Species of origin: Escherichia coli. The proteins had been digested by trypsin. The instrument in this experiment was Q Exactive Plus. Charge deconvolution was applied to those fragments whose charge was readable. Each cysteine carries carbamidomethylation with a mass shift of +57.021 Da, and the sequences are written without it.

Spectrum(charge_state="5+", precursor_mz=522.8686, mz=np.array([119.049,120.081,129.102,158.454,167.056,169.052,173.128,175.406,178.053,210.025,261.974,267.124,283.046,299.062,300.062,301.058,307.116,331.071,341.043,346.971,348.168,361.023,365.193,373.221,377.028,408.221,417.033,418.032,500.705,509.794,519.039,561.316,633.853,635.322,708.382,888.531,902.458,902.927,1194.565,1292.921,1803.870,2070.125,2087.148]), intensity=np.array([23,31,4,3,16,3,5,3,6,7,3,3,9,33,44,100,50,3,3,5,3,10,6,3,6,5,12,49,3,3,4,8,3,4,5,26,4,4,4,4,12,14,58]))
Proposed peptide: QHVPVFVTDEM(+15.99)VGHKLGEFAPTR (prob. 90%)
Mods: oxidation on M11 | Elemental formula: C117H180N32O34S | Mass error: +0.2 ppm | Explained intensity: 12% | Source protein: Small ribosomal subunit protein uS19 (rpsS, P0A7U5) | Protein's organism: Escherichia coli | Residues whose order the peaks leave open: Q1-V3, P4-V5, T8-H14, K15-A20, P21-R23
Matched peaks: immonium F = 120.081 | b3-17 = 348.168 | b3 = 365.193 | y3 = 373.221 | y9(2+) = 509.794 | b5 = 561.316 | b6 = 708.382 | y16 = 1803.870